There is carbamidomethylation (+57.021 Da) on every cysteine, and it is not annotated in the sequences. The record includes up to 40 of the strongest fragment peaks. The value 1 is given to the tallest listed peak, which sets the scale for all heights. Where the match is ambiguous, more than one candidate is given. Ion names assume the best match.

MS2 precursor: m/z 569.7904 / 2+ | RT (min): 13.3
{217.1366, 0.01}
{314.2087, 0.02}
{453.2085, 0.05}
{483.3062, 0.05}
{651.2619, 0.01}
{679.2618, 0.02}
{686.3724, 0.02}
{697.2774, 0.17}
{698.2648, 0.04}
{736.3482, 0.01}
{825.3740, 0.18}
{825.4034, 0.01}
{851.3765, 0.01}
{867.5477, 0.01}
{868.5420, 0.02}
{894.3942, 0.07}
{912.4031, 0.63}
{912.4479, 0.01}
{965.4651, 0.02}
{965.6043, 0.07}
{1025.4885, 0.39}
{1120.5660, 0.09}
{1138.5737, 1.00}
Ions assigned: 453.2085 [y3], 697.2774 [y5], 825.3740 [y6], 912.4031 [y7], 1025.4885 [y8], 314.2087 [b3], 686.3724 [b6], 679.2618 [y5-H2O], 894.3942 [y7-H2O], 1138.5737 [precursor]
Peptide call: ILSKEDYDR
Assignment confidence: 99%
Precursor error: -0.3 ppm; Bonds covered: 5 of 8; Protein: Outer membrane protein assembly factor BamA (bamA, A0A0H3C9L0); Measured neutral mass: 1137.566 Da; Residues the ladder does not order: E5-D6, Y7-R9

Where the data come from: Sample from Caulobacter vibrioides NA1000. Recorded for this sample: strain: NA1000; medium: PYE. Digestion enzyme: trypsin. Instrument used: timsTOF Pro.